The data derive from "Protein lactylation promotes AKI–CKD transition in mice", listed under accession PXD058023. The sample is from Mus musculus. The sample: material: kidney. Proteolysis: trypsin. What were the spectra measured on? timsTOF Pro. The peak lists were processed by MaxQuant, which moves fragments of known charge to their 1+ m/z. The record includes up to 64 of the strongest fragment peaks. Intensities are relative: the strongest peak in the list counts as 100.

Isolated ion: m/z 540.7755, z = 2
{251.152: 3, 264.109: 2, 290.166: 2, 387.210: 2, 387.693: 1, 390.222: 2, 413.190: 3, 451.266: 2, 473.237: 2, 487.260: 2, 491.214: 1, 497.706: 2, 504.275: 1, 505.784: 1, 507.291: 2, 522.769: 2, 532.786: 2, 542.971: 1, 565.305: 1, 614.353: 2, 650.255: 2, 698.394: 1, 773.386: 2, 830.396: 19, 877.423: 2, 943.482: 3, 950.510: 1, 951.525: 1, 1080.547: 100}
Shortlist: {"HIGPGDK[hydroxyisobutyryl]DR": "90%"}
Precursor mass error: +0.4 ppm; Matched intensity: 80%; Bond coverage: 4 of 8; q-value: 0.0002; Protein match: Glycine dehydrogenase (decarboxylating), mitochondrial (Gldc, Q91W43); Location: 72-80; Taxon: Mus musculus
Interpreted peaks: b2 at 251.152, b3-H2O at 290.166, b4-H2O at 387.210, b7-NH3++ at 387.693, y3 at 504.275, y6 at 773.386, y7 at 830.396, y8 at 943.482, prec at 1080.547